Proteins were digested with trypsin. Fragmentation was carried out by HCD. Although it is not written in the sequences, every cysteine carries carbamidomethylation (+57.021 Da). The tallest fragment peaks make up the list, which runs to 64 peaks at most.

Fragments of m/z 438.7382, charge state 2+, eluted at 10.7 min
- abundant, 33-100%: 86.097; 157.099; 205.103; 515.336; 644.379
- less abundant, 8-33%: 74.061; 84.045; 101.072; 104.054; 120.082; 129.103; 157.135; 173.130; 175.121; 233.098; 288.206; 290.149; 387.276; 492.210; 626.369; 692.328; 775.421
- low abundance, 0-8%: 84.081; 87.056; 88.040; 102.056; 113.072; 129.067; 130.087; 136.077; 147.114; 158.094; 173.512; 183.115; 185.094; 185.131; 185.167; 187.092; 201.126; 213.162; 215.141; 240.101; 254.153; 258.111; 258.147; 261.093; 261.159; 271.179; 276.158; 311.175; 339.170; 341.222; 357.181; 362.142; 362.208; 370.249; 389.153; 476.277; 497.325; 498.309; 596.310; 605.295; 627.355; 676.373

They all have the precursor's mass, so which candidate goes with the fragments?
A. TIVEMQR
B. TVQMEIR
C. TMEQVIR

C
b and y ions matched: 3 for A, 4 for B and 8 for C.

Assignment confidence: near certain
Interpreted peaks: y1 175.121 | y2 288.206 | y3 387.276 | y4 515.336 | y5 644.379 | y6 775.421 | b2 233.098 | b3 362.142 | y1-NH3 158.094 | y2-NH3 271.179 | y3-NH3 370.249 | y4-H2O 497.325 | y4-NH3 498.309 | y5-H2O 626.369 | y5-NH3 627.355 | a1 74.061 | a2 205.103 | int(VI-CO) 185.167 | int(VI) 213.162 | int(EQ-H2O) 240.101 | int(EQ) 258.111 | int(ME) 261.093 | int(EQV-H2O) 339.170 | int(QVI) 341.222 | int(EQV) 357.181 | int(MEQ) 389.153 | E-H2O immonium 84.045 | L/I immonium 86.097 | Q immonium 101.072 | E immonium 102.056 | M immonium 104.054